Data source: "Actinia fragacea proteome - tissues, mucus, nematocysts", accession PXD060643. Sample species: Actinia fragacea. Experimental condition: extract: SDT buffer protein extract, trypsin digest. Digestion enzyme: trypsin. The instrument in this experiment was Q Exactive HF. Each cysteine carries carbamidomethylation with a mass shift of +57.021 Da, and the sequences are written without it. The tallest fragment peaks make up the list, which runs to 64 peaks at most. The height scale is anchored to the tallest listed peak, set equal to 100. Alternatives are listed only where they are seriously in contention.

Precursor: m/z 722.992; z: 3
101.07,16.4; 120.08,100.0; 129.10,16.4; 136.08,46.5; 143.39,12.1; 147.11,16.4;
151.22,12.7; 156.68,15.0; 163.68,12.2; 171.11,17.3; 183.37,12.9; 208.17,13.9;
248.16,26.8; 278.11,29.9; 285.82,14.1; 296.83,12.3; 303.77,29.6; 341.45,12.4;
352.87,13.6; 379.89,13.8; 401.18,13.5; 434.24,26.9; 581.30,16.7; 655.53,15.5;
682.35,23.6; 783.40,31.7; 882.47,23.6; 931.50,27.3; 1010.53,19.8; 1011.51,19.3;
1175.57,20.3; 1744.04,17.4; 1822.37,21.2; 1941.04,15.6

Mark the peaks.
| m/z | ion |
|---|---|
| 147.11 | y1 +K |
| 248.16 | y2 +T |
| 434.24 | y3 +W |
| 581.30 | y4 +F |
| 682.35 | y5 +T |
| 783.40 | y6 +T |
| 882.47 | y7 +V |
| 1010.53 | y8 +Q |
| 278.11 | b2 +YN |
| 129.10 | y1-H2O |
| 101.07 | immonium Q |
| 120.08 | immonium F |
| 136.08 | immonium Y |

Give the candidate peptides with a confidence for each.
YNSADEDNFTQVTTFWTK (secure)